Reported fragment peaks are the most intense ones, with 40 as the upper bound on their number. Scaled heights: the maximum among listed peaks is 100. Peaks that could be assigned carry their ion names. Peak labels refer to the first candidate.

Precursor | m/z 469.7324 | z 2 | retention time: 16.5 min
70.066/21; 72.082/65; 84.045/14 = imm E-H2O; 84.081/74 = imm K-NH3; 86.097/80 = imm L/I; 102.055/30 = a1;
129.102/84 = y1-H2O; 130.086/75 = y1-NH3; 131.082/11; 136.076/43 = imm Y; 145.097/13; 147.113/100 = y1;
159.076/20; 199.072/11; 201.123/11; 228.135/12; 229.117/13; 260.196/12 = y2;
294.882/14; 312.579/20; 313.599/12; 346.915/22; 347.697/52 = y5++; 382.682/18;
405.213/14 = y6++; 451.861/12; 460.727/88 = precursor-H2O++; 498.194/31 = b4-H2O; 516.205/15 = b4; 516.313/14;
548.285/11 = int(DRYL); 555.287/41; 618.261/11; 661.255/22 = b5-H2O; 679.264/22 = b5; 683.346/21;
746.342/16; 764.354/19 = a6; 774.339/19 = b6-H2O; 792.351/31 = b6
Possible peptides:
1. EDDRYLK (98%)
Calculated monoisotopic mass: 937.4505 Da | Mass error: -0.3 ppm | Share of listed intensity explained: 69% | Bonds covered: 5 of 6 | Organism: Mus musculus | Neutral mass: 937.450 Da | Residues whose order the peaks leave open: D3-R4

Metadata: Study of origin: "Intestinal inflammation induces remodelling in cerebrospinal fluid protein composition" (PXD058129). The sample was prepared from Mus musculus. Sample conditions: material: cerebrospinal fluid; extract: ENRICH-iST bead enrichment. Peptides were produced with trypsin as the protease. Instrument for these spectra: Q Exactive.